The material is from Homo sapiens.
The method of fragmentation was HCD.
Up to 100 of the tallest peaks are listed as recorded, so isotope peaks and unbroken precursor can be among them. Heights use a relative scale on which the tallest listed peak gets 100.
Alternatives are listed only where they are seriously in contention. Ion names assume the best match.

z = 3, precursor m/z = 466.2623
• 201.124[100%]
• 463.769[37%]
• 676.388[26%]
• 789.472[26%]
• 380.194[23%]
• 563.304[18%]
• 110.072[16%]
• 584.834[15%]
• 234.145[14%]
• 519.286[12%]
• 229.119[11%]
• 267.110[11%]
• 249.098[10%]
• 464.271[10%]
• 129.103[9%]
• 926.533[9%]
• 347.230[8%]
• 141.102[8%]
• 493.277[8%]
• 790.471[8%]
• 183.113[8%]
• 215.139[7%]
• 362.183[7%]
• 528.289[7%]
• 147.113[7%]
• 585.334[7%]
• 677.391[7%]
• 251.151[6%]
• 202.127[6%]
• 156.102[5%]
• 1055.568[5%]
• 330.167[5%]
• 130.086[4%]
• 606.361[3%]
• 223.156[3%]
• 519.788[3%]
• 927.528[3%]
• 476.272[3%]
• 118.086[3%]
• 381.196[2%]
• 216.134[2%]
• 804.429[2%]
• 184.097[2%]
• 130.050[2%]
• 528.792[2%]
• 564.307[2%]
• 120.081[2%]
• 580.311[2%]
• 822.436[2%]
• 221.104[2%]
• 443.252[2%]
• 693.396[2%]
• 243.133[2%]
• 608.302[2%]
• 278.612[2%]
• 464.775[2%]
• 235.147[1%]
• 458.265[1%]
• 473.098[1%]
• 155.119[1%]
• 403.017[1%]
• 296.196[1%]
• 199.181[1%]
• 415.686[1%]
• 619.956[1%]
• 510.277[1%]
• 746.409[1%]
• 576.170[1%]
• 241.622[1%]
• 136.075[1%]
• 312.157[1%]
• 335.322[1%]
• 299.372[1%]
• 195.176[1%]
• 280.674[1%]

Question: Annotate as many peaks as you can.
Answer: 110.072 imm(H); 129.103 y1-H2O; 130.086 y1-NH3; 147.113 y1; 201.124 a2; 202.127 a2 isotope; 215.139 int IE-CO; 216.134 y2-H2O; 223.156 int HL-CO; 229.119 b2; 234.145 y2; 235.147 y2 isotope; 243.133 int IE; 249.098 int EH-H2O; 251.151 int HL; 267.110 int EH; 312.157 int LSE-H2O; 330.167 int LSE; 347.230 y3; 362.183 int IEH-H2O; 380.194 int IEH; 381.196 int IEH isotope; 443.252 int LLSE; 458.265 y4-H2O; 463.769 y8^2+; 464.271 y8^2+ isotope; 464.775 y8^2+ 2nd isotope; 476.272 y4; 493.277 int LIEH; 519.286 y9-H2O^2+; 519.788 y9-H2O^2+ isotope; 528.289 y9^2+; 528.792 y9^2+ isotope; 563.304 y5; 564.307 y5 isotope; 580.311 a5; 584.834 y10^2+; 585.334 y10^2+ isotope; 608.302 b5; 676.388 y6; 677.391 y6 isotope; 789.472 y7; 790.471 y7 isotope; 926.533 y8; 927.528 y8 isotope; 1055.568 y9

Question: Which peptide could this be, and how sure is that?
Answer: DLIEHLLSELSK
Estimated confidence: confident, 99%
Close rivals: none